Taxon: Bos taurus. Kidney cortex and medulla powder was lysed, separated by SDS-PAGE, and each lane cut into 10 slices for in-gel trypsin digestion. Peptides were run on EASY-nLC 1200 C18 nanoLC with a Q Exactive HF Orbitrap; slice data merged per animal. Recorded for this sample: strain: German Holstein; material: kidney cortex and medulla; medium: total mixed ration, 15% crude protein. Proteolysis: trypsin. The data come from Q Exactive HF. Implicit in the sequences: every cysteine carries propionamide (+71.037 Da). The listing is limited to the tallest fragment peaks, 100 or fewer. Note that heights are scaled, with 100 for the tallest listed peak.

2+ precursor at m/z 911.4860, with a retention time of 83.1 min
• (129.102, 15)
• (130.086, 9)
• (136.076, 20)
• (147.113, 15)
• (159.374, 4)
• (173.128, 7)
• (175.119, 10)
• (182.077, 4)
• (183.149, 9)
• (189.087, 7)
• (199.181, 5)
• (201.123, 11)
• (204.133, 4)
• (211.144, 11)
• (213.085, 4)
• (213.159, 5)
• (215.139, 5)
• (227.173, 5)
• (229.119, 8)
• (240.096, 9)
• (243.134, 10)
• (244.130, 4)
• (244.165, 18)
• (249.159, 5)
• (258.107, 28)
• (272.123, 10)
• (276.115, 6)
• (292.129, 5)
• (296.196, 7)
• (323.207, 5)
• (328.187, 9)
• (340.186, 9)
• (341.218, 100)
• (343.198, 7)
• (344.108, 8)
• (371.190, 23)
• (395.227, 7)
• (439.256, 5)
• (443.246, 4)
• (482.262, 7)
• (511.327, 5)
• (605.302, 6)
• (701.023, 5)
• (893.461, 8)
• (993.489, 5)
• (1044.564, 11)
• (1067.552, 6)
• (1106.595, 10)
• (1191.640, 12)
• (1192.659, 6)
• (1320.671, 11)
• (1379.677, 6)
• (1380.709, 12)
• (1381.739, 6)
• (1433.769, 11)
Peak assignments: 147.113 (y1 +K), 244.165 (y2 +P), 341.218 (y3 +P), 511.327 (y5 +GL), 1044.564 (y9), 1191.640 (y10 +F), 1320.671 (y11 +E), 1433.769 (y12 +L), 189.087 (b2 +ST), 276.115 (b3 +S), 129.102 (y1-H2O), 130.086 (y1-NH3), 323.207 (y3-H2O), 258.107 (b3-H2O), 371.190 (b4-H2O), 173.128 (int(SI-CO)), 183.149 (int(LP-CO)), 201.123 (int(SI)), 211.144 (int(LP)), 215.139 (int(LE-CO)), 243.134 (int(LE)), 292.129 (int(YQ)), 443.246 (int(SILE)), 136.076 (Imm-Y)
First choice: STSILEFYQELGLPPK (confidence 99%)
PTMs: none
Calculated mass: 1820.9560 Da
Precursor error: +0.8 ppm
Cleavages seen: 10 of 15
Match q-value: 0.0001
Protein match: Large ribosomal subunit protein uL3m (MRPL3, Q3ZBX6)
Residues: 158-173
Taxon: Bos taurus
Residues whose order the peaks leave open: S1-T2, Y8-L11, G12-L13